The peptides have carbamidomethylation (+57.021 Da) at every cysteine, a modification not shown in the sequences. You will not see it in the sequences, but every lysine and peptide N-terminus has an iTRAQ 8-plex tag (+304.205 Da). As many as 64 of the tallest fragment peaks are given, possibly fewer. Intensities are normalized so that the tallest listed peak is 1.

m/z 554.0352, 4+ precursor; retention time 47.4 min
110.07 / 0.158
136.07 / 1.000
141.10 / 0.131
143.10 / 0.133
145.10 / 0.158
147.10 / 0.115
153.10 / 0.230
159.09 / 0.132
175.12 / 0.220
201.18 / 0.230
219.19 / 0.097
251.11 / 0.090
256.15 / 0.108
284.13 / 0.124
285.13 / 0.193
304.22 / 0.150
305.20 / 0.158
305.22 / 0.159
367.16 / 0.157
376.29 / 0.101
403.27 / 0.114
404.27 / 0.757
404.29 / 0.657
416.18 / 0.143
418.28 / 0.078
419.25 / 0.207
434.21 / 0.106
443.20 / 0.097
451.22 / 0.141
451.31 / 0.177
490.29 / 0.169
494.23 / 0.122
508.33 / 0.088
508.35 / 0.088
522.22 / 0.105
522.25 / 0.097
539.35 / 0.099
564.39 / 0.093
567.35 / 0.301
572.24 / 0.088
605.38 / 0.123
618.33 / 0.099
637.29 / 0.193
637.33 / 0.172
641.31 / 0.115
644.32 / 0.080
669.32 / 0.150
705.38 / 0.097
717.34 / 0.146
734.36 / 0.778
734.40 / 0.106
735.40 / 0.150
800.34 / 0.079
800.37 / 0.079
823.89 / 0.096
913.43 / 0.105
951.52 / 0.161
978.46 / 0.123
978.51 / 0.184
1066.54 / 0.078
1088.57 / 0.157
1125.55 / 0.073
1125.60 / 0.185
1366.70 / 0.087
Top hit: VYPEGTHFMIPWFER
Chance of being right: 0.99
PTMs: only the fixed ones
Molecular formula: C99[13C]7H149N24[15N]O25S
Monoisotopic mass: 2212.1082 Da
Precursor mass error: +1.6 ppm
Precursor neutral mass: 2212.112 Da
Residues whose order the peaks leave open: V1-Y2, P3-T6, P11-W12, F13-E14
Fragment assignments:
m/z 175.12: y1
m/z 451.22: y3
m/z 734.36: y5
m/z 1125.55: y8
m/z 823.89: y13 2+
m/z 567.35: b2
m/z 951.52: b6
m/z 1088.57: b7
m/z 618.33: b8 2+
m/z 1366.70: b9
m/z 434.21: y3-NH3
m/z 717.34: y5-NH3
m/z 376.29: a1
m/z 539.35: a2
m/z 110.07: H immonium

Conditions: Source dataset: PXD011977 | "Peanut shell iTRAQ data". The biological material was derived from Arachis hypogaea. Experimental condition: run type: fraction series; material: shell; extract: high-pH reversed-phase peptide fraction; itraq channels: mixed treatment conditions. Proteolytic enzyme: trypsin. Instrument = TripleTOF 5600.